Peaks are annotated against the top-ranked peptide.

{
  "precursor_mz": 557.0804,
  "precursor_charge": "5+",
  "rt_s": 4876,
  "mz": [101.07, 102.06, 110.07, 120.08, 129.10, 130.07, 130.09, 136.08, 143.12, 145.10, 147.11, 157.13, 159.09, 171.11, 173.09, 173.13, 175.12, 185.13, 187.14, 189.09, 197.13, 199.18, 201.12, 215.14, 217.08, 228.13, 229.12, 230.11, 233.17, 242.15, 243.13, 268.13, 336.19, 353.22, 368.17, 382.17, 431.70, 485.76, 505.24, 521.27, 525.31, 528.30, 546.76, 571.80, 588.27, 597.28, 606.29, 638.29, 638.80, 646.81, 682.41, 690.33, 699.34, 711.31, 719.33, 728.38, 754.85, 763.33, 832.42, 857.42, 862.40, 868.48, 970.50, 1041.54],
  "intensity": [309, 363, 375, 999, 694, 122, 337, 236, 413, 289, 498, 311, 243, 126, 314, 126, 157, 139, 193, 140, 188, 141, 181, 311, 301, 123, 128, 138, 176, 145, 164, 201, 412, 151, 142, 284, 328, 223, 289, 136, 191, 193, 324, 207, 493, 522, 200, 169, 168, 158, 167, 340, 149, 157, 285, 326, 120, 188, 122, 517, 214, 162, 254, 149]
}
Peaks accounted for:
  102.06 immonium E
  110.07 immonium H
  120.08 immonium F
  129.10 y1-H2O
  130.09 y1-NH3
  145.10 internal TA-CO
  147.11 y1
  157.13 internal AI-CO
  173.09 internal TA
  173.13 internal TV-CO
  185.13 internal AI
  187.14 internal IT-CO
  189.09 internal SE-CO
  197.13 internal IT-H2O
  201.12 internal TV
  215.14 internal IT
  217.08 internal SE
  243.13 internal EI
  382.17 b7^2
  431.70 b8^2
  485.76 y8^2
  505.24 b9^2
  521.27 y9^2
  528.30 y4
  546.76 b10-H2O^2
  571.80 y10^2
  597.28 b11-H2O^2
  606.29 b11^2
  646.81 b12-H2O^2
  690.33 b13-H2O^2
  699.34 b13^2
  728.38 y6
  754.85 b14-H2O^2
  763.33 b7
  857.42 y7
  862.40 b8
  970.50 y8
  1041.54 y9
Peptide: ASVHC(cam)AHVFTTVSEITAIEAEHMLK
Reliability: 0.99
Modified residues: carbamidomethylation on C5 | Monoisotopic mass: 2780.3626 Da | Error: +1.1 ppm | Protein: Glycogen [starch] synthase, liver (GYS2, P54840) | Location: 247-271 | Taxon: Homo sapiens | Observed mass: 2780.366 Da | Residues whose order the peaks leave open: A1-H7, V12-S13, E14-I15, A20-E21, H22-L24

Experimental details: This sample is of Homo sapiens origin. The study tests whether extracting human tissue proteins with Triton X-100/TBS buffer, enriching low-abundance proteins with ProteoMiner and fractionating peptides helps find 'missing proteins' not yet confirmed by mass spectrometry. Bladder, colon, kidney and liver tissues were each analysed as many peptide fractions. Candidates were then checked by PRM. The sample: material: liver tissue; method: LC-MS/MS, Q Exactive HF. Proteins were digested with trypsin. The technique used to fragment the peptides was HCD.